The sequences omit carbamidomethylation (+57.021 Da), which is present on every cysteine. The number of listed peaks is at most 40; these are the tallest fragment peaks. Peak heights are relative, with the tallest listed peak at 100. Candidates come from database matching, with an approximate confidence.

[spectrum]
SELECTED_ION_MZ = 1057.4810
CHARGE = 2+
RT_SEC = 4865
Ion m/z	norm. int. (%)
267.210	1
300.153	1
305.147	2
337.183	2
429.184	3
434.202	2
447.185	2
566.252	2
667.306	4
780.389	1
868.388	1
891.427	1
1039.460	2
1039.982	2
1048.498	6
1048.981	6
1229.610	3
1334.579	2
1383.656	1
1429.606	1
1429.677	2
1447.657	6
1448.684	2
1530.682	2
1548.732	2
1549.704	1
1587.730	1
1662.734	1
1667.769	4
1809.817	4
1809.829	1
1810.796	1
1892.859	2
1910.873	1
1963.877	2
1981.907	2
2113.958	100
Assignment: ELGVPIVMHDY(+79.97)LTGGFTAN
Certainty: high, 85%
PTMs: phosphorylation on Y11
Matched intensity: 83%
Specificity: one end was not made by the enzyme
Interpreted peaks:
300.153  b3
305.147  y3
434.202  y4-H2O
566.252  y6
667.306  y7
780.389  y8
1048.498  precursor-H2O++
1048.981  precursor-NH3++
1334.579  b11
1429.677  b12-H2O
1447.657  b12
1530.682  b13-H2O
1548.732  b13
1587.730  b14-H2O
1662.734  b15
1809.829  b16
1892.859  b17-H2O
1910.873  b17
1963.877  b18-H2O
1981.907  b18
2113.958  precursor

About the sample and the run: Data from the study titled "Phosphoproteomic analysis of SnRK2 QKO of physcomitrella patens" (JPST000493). Recorded for this sample: organism: Physcomitrella patens. Proteolytic enzyme: trypsin. The experiment used TripleTOF 5600 as its mass spectrometer.